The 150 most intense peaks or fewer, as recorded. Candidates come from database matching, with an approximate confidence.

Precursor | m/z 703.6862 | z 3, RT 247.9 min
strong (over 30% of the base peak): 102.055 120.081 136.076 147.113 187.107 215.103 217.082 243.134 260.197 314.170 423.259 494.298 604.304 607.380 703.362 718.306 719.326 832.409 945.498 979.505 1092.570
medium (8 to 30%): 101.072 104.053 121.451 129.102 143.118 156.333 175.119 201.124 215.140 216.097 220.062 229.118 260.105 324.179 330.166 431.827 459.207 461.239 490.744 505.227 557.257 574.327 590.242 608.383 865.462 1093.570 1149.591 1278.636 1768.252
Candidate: TDLEMQIEGLNEELAYLK
Match confidence: 99%
Modifications: none; Calculated mass: 2108.0347 Da; Mass error: +1.0 ppm; Explained intensity: 45%; Backbone bonds with an ion: 13 of 17; Protein: Keratin, type I cytoskeletal 15 (KRT15, P19012); Position in protein: 224-241; Protein's organism: Homo sapiens; Precursor neutral mass: 2108.037 Da; Order taken from the database: T1-D2, E8-L10
Ion assignments:
101.072	imm(Q)
102.055	imm(E)
104.053	imm(M)
129.102	y1-H2O
136.076	imm(Y)
147.113	y1
217.082	b2
260.197	y2
314.170	int ELA
330.166	b3
423.259	y3
459.207	b4
494.298	y4
590.242	b5
607.380	y5
608.383	y5 iso1
718.306	b6
865.462	y7
979.505	y8
1278.636	y11

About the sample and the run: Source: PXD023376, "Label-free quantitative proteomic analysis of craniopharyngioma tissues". Biological source: Homo sapiens. Recorded for this sample: material: tumor tissue; clinical group: papillary craniopharyngioma. Digestion was done with trypsin. The spectra come from Q Exactive Plus, and fragmentation was by HCD.